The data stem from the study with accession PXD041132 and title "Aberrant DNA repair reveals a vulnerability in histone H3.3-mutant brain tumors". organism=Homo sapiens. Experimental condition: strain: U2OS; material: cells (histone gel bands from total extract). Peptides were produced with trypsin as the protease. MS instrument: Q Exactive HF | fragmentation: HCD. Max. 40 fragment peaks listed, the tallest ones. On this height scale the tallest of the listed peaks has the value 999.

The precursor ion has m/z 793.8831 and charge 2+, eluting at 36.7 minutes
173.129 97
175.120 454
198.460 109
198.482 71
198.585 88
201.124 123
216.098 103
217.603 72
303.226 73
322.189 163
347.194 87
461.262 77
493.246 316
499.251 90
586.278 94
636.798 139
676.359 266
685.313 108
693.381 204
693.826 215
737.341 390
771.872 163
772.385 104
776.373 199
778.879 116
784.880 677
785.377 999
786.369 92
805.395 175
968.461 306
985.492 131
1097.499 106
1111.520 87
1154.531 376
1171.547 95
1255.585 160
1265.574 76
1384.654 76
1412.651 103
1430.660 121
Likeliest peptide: LSNTGEYESQRFR (secure, 99%)
Mods: none
Theoretical neutral mass: 1585.7485 Da
Error: +2.0 ppm
Order not shown by the fragments: G5-E6, Y7-E8, S9-R11
Explained peaks:
| m/z | ion |
|---|---|
| 173.13 | a2 |
| 175.12 | y1 |
| 201.12 | b2 |
| 216.10 | internal-NT |
| 322.19 | y2 |
| 461.26 | y3-NH3 |
| 493.25 | y7 2+ |
| 586.28 | y9 2+ |
| 636.80 | y10 2+ |
| 676.36 | y5-NH3 |
| 685.31 | y11-NH3 2+ |
| 693.38 | y5 |
| 693.83 | y11 2+ |
| 737.34 | y12 2+ |
| 784.88 | p-H2O 2+ |
| 785.38 | p-NH3 2+ |
| 805.40 | y6-NH3 |
| 968.46 | y7-NH3 |
| 985.49 | y7 |
| 1097.50 | y8-NH3 |
| 1154.53 | y9-NH3 |
| 1171.55 | y9 |
| 1255.59 | y10-NH3 |
| 1265.57 | b11 |
| 1384.65 | a12 |
| 1412.65 | b12 |